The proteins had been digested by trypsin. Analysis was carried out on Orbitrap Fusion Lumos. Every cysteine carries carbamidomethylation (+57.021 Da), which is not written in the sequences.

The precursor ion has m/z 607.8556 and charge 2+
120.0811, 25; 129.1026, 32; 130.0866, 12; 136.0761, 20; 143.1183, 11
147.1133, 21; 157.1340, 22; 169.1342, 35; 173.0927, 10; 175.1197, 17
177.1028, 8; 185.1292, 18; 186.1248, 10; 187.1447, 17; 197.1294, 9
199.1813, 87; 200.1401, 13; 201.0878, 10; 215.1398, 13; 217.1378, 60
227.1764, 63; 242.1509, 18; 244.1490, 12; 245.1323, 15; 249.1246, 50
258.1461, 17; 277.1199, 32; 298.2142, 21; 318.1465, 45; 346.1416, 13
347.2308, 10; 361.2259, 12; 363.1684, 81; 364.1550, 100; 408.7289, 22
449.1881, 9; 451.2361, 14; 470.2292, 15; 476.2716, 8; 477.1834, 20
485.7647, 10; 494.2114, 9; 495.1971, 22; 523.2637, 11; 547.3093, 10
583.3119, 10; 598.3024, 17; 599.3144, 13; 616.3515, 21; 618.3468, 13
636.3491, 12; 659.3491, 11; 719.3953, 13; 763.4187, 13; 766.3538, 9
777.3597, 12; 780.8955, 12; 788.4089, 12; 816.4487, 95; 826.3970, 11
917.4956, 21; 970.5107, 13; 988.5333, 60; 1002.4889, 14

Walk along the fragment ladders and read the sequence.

The precursor ion (m/z 607.8556, charge 2+) has a neutral mass of 1213.697 Da.

We read the y series from the C-terminus, starting from water plus a proton (19.018):
y1 147.1133: +128.0955 = K
y3 347.2308: +200.1175 = a gap (could be L/I + S, or T + V, in either order)
y4 476.2716: +129.0408 = E
y5 547.3093: +71.0377 = A
y6 618.3468: +71.0375 = A
y7 719.3953: +101.0485 = T
y8 816.4487: +97.0534 = P
y9 917.4956: +101.0469 = T
y10 988.5333: +71.0377 = A
MH+ minus the last y ion: 226.17 = tentatively L/I + L/I

The b series goes from the N-terminus, and its starting value is a proton (1.007):
b2 227.1764: +226.1691 = tentatively L/I + L/I
b3 298.2142: +71.0378 = A

These singly charged ions give only part of the sequence: <gap 226.1691>ATPTAAE<gap 200.1175>K.

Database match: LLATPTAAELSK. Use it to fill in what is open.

226.1691 Da is LL, whose residues add up to 226.168.
200.1175 Da is LS, whose residues add up to 200.116.
Total: 1213.692 Da calculated, 1213.697 Da from the precursor.

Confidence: 0.99
Fragment matches: y1 +K (147.1133) | y3 +LS (347.2308) | y4 +E (476.2716) | y5 +A (547.3093) | y6 +A (618.3468) | y7 +T (719.3953) | y8 +P (816.4487) | y8++ (408.7289) | y9 +T (917.4956) | y10 +A (988.5333) | b2 +LL (227.1764) | b3 +A (298.2142) | y1-H2O (129.1026) | y1-NH3 (130.0866) | y10-H2O++ (485.7647) | a2 (199.1813) | internal-PTAAE (470.2292) | internal-PTAAEL (583.3119)